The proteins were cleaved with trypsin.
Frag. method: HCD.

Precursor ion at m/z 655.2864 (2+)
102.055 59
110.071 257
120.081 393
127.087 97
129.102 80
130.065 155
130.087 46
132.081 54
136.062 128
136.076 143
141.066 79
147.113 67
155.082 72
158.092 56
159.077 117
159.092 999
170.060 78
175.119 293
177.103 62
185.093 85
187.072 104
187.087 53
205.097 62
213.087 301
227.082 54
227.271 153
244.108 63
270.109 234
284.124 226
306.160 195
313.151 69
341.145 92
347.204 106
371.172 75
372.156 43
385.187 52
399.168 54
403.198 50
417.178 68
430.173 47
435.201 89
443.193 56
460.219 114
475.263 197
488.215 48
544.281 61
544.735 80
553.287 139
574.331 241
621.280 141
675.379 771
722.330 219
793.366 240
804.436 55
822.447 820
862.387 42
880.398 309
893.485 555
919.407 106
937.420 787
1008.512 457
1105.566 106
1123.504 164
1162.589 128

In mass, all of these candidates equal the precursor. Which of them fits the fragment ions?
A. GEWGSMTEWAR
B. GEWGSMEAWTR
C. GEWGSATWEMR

C

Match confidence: confident, 99%
Marked peaks:
immonium E	102.055
y1-NH3	158.092
a2	159.077
immonium W	159.092
y1	175.119
b2	187.072
y2	306.160
b4	430.173
y3	435.201
y4	621.280
y5	722.330
y6	793.366
y7-H2O	862.387
y7	880.398
y8-H2O	919.407
y8	937.420
y9	1123.504
Likely interfering peptide: FGPDAFTVQATR, charge 2, m/z 655.33; its peaks: b2 205.097, y3 347.204, b4 417.178, y4 475.263, b5 488.215, y5 574.331, y6 675.379, y7 822.447, y8 893.485, y9 1008.512, y10 1105.566, y11 1162.589